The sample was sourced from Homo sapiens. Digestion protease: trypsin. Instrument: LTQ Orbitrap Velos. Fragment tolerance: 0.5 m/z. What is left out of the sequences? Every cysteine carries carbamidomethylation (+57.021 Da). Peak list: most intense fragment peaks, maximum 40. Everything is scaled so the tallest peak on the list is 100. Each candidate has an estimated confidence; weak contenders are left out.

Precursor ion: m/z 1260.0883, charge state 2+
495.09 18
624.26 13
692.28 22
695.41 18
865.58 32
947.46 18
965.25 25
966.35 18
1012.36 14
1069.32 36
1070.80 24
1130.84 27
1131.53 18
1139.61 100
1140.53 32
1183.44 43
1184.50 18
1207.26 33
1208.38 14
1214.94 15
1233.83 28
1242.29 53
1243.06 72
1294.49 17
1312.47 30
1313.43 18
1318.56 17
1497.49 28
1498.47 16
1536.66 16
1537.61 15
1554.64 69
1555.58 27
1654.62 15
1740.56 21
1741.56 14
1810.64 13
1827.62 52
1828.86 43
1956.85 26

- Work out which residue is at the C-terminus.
  Arginine (R).

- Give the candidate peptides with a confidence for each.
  {"LQHLAESWGGKENGFGLAECCR": "confident, 99%"}

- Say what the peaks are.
  * 495.09 = y3+
* 624.26 = y4+
* 695.41 = y5+
* 865.58 = y7+
* 1012.36 = y8+
* 1069.32 = y9+
* 1183.44 = y10+
* 1312.47 = y11+
* 1497.49 = y13+
* 1554.64 = y14+
* 1740.56 = y15+
* 1827.62 = y16+
* 1956.85 = y17+
* 1070.80 = y19++
* 1139.61 = y20++
* 692.28 = b6+
* 965.25 = b8+
* 1207.26 = b11+
* 1654.62 = b15+
* 1294.49 = y11-H2O+
* 1536.66 = y14-H2O+
* 1810.64 = y16-NH3+
* 947.46 = b8-H2O+
* 1318.56 = b12-H2O+
* 966.35 = b8+ isotope
* 1184.50 = y10+ isotope
* 1208.38 = b11+ isotope
* 1313.43 = y11+ isotope
* 1498.47 = y13+ isotope
* 1537.61 = y14-H2O+ isotope
* 1555.58 = y14+ isotope
* 1741.56 = y15+ isotope